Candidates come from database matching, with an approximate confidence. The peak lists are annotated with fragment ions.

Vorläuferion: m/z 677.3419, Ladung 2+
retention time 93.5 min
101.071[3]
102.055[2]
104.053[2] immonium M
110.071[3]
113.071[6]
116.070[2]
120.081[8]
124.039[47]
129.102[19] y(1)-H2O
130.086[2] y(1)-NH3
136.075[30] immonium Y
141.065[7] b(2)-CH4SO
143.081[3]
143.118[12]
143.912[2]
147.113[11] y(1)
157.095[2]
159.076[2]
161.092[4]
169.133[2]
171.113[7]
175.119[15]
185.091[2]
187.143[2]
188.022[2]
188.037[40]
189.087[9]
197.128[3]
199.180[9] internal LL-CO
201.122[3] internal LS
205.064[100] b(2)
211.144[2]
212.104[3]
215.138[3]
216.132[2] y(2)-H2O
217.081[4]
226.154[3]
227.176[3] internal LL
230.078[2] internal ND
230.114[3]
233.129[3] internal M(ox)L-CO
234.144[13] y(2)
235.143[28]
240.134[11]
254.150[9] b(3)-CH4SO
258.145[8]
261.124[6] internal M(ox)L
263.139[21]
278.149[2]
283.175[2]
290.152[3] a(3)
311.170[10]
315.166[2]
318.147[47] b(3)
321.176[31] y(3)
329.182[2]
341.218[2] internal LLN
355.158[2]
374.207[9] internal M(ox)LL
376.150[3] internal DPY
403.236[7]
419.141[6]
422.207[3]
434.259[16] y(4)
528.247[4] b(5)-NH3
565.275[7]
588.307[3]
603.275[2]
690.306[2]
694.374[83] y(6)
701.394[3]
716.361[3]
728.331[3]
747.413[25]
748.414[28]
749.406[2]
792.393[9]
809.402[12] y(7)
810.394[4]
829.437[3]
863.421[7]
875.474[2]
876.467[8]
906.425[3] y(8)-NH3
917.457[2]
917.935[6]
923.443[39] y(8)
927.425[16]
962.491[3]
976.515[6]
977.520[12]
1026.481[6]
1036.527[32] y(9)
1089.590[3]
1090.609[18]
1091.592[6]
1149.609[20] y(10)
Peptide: GM(ox)LLNDPYLSSK
ID confidence: 99%
Not ruled out: -
PTMs: oxidation on M2
Formula: C59H96N14O20S
Calculated mass: 1352.6646 Da
Error: +3.4 ppm
Explained intensity: 52%
Bond coverage: 9 of 11
From protein: Uncharacterized membrane protein TOS7 (TOS7, Q08157)
Protein's organism: Saccharomyces cerevisiae
Order taken from the database: G1-M2, P7-Y8

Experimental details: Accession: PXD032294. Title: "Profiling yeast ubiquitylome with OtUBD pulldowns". The analysed material came from Saccharomyces cerevisiae. The sample: material: whole cell lysate, affinity pulldown eluate; medium: YPD; time: mid-exponential phase. Protease used: trypsin. The mass spectrometer used for acquisition was Q Exactive.